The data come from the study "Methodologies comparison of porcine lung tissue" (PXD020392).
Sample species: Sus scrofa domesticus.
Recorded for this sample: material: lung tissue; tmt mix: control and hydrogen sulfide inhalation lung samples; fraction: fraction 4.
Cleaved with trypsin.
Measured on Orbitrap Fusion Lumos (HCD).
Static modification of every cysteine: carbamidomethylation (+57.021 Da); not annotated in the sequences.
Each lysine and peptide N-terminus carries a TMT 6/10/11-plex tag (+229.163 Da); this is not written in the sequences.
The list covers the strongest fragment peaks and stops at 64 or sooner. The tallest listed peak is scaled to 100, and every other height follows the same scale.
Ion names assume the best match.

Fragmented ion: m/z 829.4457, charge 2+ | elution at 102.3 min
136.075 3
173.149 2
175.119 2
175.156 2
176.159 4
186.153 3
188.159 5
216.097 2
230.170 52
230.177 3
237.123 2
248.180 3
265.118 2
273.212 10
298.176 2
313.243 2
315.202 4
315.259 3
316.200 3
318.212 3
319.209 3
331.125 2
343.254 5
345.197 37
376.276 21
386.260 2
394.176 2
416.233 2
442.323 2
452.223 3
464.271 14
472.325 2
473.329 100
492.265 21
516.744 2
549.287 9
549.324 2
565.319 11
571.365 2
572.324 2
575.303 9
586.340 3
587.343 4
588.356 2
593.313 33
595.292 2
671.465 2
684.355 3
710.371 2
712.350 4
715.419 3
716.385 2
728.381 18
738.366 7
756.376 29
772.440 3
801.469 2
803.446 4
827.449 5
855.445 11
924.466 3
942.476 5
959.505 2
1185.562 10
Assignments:
376.276  y1
473.329  y2
588.356  y3
803.446  y5
345.197  b1
492.265  b2
593.313  b3
756.376  b4
855.445  b5
942.476  b6
1185.562  b8
575.303  b3-18
738.366  b4-18
924.466  b6-18
464.271  a2
565.319  a3
728.381  a4
827.449  a5
216.097  internal-SQ
237.123  internal-TY-28
265.118  internal-TY
331.125  internal-SQD
136.075  Imm-Y
230.170  whole tag
Possible sequences:
  DFTYVSQDPK	high, 99%
Mods: only the fixed ones | Elemental formula: C70[13C]8H118N14[15N]2O23 | Intensity explained: 77% | Backbone bonds with an ion: 9 of 9 | Precursor neutral mass: 1656.877 Da